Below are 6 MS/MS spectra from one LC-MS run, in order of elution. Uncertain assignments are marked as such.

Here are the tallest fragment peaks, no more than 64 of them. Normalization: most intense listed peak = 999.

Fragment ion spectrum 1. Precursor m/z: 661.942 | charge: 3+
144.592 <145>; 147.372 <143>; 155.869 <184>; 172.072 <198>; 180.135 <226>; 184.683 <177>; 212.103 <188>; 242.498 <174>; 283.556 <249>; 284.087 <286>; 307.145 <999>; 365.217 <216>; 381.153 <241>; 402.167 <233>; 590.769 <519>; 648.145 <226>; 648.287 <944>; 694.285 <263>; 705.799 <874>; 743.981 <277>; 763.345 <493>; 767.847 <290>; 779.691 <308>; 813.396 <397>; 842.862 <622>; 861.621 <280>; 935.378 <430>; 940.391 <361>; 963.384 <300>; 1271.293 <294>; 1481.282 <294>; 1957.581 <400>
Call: NGEC(+57.02)IN(+0.98)DRGSYHC(+57.02)IC(+57.02)K - 60%; something unlisted - 40%
Assignments:
  307.15 y2
  648.29 y10++
  705.80 y11++
  590.77 y9++
  935.38 y15++
  284.09 b3-NH3
  172.07 b2

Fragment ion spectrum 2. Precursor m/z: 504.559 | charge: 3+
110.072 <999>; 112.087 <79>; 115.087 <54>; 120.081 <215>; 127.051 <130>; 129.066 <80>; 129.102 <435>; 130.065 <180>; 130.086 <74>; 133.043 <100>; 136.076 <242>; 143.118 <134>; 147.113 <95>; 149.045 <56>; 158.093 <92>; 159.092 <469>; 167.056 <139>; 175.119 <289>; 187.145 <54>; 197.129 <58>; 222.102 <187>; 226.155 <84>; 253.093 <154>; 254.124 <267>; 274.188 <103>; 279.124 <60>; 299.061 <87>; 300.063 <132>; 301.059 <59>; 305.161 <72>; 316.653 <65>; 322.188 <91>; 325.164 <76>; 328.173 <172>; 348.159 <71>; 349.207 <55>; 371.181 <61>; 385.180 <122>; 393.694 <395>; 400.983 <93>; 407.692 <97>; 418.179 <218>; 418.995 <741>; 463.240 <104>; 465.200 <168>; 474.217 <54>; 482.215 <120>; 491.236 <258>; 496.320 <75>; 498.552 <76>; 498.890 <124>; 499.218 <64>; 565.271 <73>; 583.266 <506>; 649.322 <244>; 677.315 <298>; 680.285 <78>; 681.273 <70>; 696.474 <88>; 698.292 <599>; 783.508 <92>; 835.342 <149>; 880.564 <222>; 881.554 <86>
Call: (+57.02)-NRYWHDTC(+57.02)FR - 70%; something unlisted - 30%
Assignments:
  110.07 imm. H
  698.29 y5
  583.27 y4
  159.09 imm. W
  677.32 b4
  175.12 y1
  491.24 b3
  649.32 a4
  136.08 imm. Y
  418.18 y6++
  120.08 imm. F
  328.17 b2
  465.20 b6++
  253.09 internal HD
  498.89 prec-H2O+++ iso1
  482.22 y3
  463.24 a3
  133.04 imm. C(cam)
  407.69 b5++
  158.09 y1-NH3
  322.19 y2
  112.09 imm. R-NH3
  680.29 y5-H2O
  498.55 prec-H2O+++
  305.16 y2-NH3

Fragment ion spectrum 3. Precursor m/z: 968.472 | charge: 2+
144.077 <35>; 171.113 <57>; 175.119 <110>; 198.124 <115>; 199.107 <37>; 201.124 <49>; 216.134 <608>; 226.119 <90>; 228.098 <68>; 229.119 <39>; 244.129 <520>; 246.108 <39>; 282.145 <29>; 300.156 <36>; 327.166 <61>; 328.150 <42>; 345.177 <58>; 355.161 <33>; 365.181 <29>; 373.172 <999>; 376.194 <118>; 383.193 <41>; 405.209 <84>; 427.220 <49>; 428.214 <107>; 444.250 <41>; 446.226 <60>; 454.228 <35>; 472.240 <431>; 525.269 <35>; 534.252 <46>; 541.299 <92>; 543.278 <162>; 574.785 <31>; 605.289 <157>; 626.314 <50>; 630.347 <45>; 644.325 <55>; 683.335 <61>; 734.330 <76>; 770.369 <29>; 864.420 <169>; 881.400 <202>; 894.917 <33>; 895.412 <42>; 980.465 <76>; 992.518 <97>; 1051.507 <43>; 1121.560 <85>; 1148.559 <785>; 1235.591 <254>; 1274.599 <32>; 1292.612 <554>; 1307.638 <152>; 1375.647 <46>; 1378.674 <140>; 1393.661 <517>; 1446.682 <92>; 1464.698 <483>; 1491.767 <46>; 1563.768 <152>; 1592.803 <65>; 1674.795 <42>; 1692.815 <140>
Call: (+57.02)-SVEVATGSPAVFEAETER - 60%; something unlisted - 40%
Assignments:
  373.17 b3
  1148.56 y10
  216.13 a2
  1292.61 y12
  244.13 b2
  1393.66 y13
  1464.70 y14
  472.24 b4
  1235.59 y11
  881.40 y7
  543.28 b5
  605.29 y5
  1563.77 y15
  1692.82 y16
  175.12 y1
  1446.68 y14-H2O
  226.12 b2-H2O
  405.21 y3
  734.33 y6
  980.47 y8
  228.10 internal TGS-H2O
  683.34 b7-H2O
  345.18 a3
  171.11 internal VA
  644.33 b6
  626.31 b6-H2O
  201.12 internal VE-CO
  1375.65 y13-H2O
  534.25 y4
  1051.51 y9
  1674.80 y16-H2O
  229.12 internal VE
  246.11 internal TGS
  300.16 internal EVA
  454.23 b4-H2O
  525.27 b5-H2O
  355.16 b3-H2O
  1274.60 y12-H2O
  574.79 y10++
  770.37 b8-H2O
  282.15 internal EVA-H2O

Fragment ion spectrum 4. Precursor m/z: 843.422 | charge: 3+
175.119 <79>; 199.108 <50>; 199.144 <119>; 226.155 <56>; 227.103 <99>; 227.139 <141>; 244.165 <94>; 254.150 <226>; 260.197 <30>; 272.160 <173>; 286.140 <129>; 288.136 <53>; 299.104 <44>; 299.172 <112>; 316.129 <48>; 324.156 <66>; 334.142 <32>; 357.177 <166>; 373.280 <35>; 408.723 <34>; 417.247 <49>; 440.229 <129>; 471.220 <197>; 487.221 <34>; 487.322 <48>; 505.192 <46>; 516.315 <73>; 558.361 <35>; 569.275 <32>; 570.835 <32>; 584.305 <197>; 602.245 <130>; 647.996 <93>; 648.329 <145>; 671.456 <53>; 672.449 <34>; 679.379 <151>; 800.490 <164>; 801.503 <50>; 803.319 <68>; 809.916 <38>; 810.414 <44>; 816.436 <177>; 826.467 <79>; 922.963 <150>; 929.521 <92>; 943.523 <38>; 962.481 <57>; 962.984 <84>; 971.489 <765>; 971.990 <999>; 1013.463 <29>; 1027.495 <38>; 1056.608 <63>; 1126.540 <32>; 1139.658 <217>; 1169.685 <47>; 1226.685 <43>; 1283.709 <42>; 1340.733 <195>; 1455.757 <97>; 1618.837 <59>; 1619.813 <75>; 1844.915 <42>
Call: (+57.02)-LTWEPPEYDGGSPILHYVLER - 70%; something unlisted - 30%
Assignments:
  971.99 y17++ iso1
  971.49 y17++
  254.15 b2-H2O
  1139.66 y9
  1340.73 y12
  816.44 y6
  272.16 b2
  679.38 y5
  922.96 y16++
  602.25 internal PPEYD
  440.23 b3-H2O
  227.10 internal EP
  1455.76 y13
  244.17 a2
  929.52 y7
  962.98 y17-NH3++
  175.12 y1
  516.32 y4
  324.16 internal EPP
  1618.84 y14
  962.48 y17-H2O++
  288.14 internal TW
  199.11 internal EP-CO
  417.25 y3
  316.13 internal WE
  505.19 internal PEYD
  810.41 y14++ iso1
  1226.69 y10
  1844.92 y16
  1283.71 y11
  1027.50 y18-NH3++
  809.92 y14++
  487.22 internal PPEY
  408.72 y6++
  569.28 b4-H2O

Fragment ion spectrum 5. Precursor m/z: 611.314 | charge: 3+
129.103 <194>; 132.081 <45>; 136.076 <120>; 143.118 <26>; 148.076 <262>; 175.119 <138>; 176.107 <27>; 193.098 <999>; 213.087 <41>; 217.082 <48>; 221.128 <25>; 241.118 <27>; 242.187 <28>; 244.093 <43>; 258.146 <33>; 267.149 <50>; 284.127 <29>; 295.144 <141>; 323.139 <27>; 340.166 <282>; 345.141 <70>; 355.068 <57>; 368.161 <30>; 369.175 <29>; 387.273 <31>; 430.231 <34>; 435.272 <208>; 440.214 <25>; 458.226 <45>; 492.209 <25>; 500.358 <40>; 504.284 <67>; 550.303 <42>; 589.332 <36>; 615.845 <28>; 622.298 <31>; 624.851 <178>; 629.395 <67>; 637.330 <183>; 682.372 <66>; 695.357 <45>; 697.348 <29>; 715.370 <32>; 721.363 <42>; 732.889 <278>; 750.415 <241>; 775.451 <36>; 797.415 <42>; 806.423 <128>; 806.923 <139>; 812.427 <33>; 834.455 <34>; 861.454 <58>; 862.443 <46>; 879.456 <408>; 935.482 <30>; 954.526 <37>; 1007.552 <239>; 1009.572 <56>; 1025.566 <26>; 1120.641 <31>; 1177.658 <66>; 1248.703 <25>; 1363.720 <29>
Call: (+57.02)-YFTDAGLKELSDFLR - 85%; something unlisted - 15%
Elemental formula: C84H126N20O26 | Intensity explained: 71%
Assignments:
  193.10 a1
  879.46 y7
  340.17 a2
  732.89 y13++
  750.42 y6
  1007.55 y8
  435.27 y3
  637.33 y5
  624.85 y11++
  806.92 y14++ iso1
  175.12 y1
  806.42 y14++
  136.08 imm. Y
  345.14 internal TDAG
  504.28 y8++
  1177.66 y10
  682.37 y12++
  861.45 y7-H2O
  217.08 internal TD
  244.09 internal DAG
  797.42 y14-H2O++
  550.30 y4
  589.33 y10++
  258.15 internal KE
  1120.64 y9
  368.16 b2
  1363.72 y12
  242.19 internal LK
  615.85 y11-H2O++
  1248.70 y11

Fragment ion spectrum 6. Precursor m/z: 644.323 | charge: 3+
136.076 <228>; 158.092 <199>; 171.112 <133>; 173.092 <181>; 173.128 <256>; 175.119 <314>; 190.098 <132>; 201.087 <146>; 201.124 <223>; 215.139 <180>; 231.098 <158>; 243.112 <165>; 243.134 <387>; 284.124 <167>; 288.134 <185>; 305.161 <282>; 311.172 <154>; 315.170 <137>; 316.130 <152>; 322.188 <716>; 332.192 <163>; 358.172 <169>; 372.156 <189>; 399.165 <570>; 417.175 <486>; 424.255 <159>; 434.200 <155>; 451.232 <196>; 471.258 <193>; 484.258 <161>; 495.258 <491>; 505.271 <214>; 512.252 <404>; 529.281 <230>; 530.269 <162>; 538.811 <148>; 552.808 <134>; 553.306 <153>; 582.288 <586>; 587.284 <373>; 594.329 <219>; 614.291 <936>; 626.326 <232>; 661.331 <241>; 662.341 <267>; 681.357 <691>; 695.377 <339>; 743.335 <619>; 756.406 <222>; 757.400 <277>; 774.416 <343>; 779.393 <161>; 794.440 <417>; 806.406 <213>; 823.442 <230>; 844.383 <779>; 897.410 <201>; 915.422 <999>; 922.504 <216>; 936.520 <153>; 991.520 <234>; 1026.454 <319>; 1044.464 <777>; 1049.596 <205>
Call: (+57.02)-QFTIGGLLEATEYEFR - 45%; something unlisted - 55%
Assignments:
  915.42 y7
  614.29 y4
  844.38 y6
  1044.46 y8
  322.19 y2
  743.34 y5
  417.18 b3-NH3
  243.13 internal LE
  587.28 b5-NH3
  774.42 b7
  1026.45 y8-H2O
  175.12 y1
  305.16 a2
  661.33 b6
  529.28 b4-H2O
  136.08 imm. Y
  756.41 b7-H2O
  897.41 y7-H2O
  158.09 a1
  451.23 y3
  173.09 internal AT
  215.14 internal TI
  231.10 internal TE
  434.20 b3
  316.13 b2-NH3
  201.09 internal EA
  171.11 internal IG

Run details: In terms of species, the sample is from Sus scrofa domesticus. Sample conditions: material: decellularized heart extracellular matrix hydrogel. Peptides were produced with trypsin as the protease. Setup: Q Exactive HF, HCD.